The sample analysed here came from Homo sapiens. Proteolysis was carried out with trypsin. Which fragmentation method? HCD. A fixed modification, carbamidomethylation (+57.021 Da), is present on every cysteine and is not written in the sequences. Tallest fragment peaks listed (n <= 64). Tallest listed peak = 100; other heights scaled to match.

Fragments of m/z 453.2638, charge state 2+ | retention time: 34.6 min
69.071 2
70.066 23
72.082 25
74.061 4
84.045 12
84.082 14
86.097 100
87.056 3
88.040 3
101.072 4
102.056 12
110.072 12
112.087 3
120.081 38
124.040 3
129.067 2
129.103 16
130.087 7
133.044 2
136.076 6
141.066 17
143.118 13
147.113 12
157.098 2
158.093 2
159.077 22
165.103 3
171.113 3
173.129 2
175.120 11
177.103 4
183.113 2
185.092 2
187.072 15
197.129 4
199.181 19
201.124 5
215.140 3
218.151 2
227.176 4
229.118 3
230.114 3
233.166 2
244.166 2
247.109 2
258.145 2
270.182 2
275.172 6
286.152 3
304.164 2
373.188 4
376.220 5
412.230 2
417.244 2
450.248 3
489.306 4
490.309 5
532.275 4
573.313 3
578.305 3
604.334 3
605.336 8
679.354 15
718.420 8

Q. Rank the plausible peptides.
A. {"IITQFQR": "85%"}

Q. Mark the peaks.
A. imm T 74.061, imm Q-NH3 84.045, imm L/I 86.097, imm Q 101.072, imm R-NH3 112.087, imm F 120.081, y1-NH3 158.093, y1 175.120, a2 199.181, b2 227.176, y2-NH3 286.152, y3 450.248, y4 578.305, y5 679.354
Likely also present: GELDLTGAK (2+), giving y1 147.113, b2 187.072, y2 218.151, y3 275.172, y4 376.220, y5 489.306, y6 604.334